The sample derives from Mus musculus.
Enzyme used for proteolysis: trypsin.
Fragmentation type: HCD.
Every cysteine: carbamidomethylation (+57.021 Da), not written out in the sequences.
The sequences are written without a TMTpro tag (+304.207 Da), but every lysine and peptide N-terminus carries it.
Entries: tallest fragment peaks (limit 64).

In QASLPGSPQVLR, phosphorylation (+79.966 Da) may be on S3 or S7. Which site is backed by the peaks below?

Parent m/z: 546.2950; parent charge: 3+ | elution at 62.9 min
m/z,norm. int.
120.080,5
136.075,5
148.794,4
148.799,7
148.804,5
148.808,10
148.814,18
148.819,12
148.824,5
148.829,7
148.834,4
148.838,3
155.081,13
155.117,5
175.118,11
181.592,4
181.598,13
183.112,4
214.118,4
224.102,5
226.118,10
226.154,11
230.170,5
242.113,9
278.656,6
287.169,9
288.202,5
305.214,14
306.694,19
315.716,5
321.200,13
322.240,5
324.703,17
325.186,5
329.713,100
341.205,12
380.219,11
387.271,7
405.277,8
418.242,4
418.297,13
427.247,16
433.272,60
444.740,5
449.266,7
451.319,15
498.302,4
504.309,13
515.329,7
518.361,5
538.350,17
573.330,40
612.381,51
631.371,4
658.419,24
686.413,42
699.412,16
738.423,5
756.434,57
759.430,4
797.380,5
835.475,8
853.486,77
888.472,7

The modification is assigned to S3: QAS[+79.9663]LPGSPQVLR. Ion(s) y6 at 699.412, y7 at 756.434 and y8 at 853.486: match for S3, no match for S7.

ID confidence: almost certain, 99%
Labelled peaks: 175.118 y1; 288.202 y2; 387.271 y3; 515.329 y4; 612.381 y5; 306.694 y5 2+; 699.412 y6; 756.434 y7; 853.486 y8; 427.247 y8 2+; 433.272 b1; 504.309 b2; 498.302 y4-NH3; 341.205 y6-H2O 2+; 738.423 y7-H2O; 835.475 y8-H2O; 418.242 y8-H2O 2+; 573.330 b3-H3PO4; 686.413 b4-H3PO4; 405.277 a1; 155.081 int(PG); 224.102 int(PGS-H2O); 226.118 int(PQ); 242.113 int(PGS); 325.186 int(PQV); 305.214 tag ion